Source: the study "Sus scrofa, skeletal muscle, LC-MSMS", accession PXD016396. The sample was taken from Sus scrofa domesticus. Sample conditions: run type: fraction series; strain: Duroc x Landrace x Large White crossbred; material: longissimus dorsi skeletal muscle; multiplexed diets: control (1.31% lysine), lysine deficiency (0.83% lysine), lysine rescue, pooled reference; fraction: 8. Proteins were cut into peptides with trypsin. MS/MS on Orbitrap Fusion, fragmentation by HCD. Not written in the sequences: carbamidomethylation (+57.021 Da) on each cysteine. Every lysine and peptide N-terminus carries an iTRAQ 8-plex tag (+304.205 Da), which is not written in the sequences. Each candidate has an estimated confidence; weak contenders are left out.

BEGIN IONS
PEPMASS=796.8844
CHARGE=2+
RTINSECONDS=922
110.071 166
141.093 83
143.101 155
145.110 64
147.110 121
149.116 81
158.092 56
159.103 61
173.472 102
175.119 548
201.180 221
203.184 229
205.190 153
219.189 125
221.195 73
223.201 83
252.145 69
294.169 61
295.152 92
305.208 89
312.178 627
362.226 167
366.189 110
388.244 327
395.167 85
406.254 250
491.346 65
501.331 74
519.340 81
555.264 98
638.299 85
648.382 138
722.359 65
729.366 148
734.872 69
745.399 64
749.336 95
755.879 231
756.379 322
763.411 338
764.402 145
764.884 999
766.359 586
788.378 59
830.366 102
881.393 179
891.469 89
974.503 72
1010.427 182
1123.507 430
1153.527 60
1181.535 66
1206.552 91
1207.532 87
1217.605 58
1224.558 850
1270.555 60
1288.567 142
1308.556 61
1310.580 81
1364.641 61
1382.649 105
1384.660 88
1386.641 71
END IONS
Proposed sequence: TLEDQM(ox)NEHR
Confidence in the match: 0.99
Mods: oxidation on M6
Formula: C57[13C]7H105N20[15N]O24S
Calculated mass: 1591.7567 Da
Matched intensity: 48%
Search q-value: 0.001
Observed mass: 1591.754 Da
Residues the ladder does not order: N7-E8
Assigned peaks:
precursor-CH4SO++: 764.88
y2: 312.18
y6-CH4SO: 766.36
y1: 175.12
y9-CH4SO: 1123.51
b4: 763.41
b1: 406.25
y8-CH4SO: 1010.43
imm. H: 110.07
b3: 648.38
y6: 830.37
y4: 555.26
y2-NH3: 295.15
b5: 891.47
y5-CH4SO: 638.30
b2: 519.34
b2-H2O: 501.33
b6-CH4SO: 974.50
a2: 491.35
b4-H2O: 745.40
precursor-NH3++: 788.38
y1-NH3: 158.09